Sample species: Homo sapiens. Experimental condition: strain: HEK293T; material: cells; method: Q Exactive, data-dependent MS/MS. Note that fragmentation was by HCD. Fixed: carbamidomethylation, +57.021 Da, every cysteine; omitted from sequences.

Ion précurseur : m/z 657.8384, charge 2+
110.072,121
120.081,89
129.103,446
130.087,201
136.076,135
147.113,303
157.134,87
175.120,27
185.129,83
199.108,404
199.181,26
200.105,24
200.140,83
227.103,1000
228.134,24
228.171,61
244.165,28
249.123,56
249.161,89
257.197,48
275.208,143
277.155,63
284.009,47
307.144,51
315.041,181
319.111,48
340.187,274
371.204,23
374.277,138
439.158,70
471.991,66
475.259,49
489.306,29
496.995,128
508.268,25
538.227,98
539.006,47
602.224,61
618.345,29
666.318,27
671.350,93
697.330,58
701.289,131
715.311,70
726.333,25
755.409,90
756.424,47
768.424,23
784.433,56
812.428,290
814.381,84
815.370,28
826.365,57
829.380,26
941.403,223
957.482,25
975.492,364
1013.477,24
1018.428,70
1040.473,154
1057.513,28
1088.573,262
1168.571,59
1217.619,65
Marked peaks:
227.103: b2
129.103: y1-H2O
199.108: a2
975.492: y8
147.113: y1
812.428: y7
340.187: b3
1088.573: y9
941.403: b8
130.087: y1-NH3
1040.473: b9
275.208: y2
374.277: y3
136.076: imm(Y)
110.072: imm(H)
755.409: y6
249.161: IY-CO internal
439.158: GHED internal
1217.619: y10
277.155: IY internal
228.171: VK internal
1168.571: b10
697.330: b6
257.197: y2-H2O
489.306: y4
618.345: y5
957.482: y8-H2O
ID: PEIYGHEDVKK 99%
Chemical formula: C59H91N15O19 | Monoisotopic mass: 1313.6616 Da | Precursor mass error: +0.5 ppm | Explained intensity: 71% | Cleavages seen: 10 of 10 | Protein: DNA replication licensing factor MCM7 (MCM7, P33993) | Residues: 342-352 | Taxon: Homo sapiens | Neutral mass: 1313.662 Da | Residues the ladder does not order: none
Looks chimeric with: GSALRGELQSSDLFHHSK/3 at m/z 657.00, with y3 371.204, b7 671.350, b8 784.433, y9 1057.513